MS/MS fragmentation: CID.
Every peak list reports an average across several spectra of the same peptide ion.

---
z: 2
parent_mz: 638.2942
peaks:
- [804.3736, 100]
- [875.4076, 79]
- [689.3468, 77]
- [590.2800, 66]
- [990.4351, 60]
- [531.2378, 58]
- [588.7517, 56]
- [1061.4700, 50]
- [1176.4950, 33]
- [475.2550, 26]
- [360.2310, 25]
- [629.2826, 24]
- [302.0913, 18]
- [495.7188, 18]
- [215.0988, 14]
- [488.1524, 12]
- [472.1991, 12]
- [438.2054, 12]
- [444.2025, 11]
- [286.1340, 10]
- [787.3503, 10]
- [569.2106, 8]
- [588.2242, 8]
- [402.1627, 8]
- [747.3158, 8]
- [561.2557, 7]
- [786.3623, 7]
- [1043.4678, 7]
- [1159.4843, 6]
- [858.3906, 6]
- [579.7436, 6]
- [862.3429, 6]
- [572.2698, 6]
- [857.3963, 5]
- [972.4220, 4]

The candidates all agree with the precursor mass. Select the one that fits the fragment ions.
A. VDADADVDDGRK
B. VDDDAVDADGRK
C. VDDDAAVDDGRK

Option A. Counting the matched b and y ions gives 16 for A, 7 for B and 9 for C.

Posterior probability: 99%
Identified fragments: 215.0988: b2, 286.1340: b3, 302.0913: int(DAD), 360.2310: y3, 438.2054: y8^2+, 444.2025: a5, 472.1991: b5, 475.2550: y4, 495.7188: y9^2+, 531.2378: y10^2+, 569.2106: b6-H2O, 572.2698: y5-H2O, 579.7436: y11-H2O^2+, 588.7517: y11^2+, 590.2800: y5, 629.2826: parent-H2O^2+, 689.3468: y6, 786.3623: y7-H2O, 787.3503: y7-NH3, 804.3736: y7, 857.3963: y8-H2O, 858.3906: y8-NH3, 875.4076: y8, 972.4220: y9-H2O, 990.4351: y9, 1043.4678: y10-H2O, 1061.4700: y10, 1176.4950: y11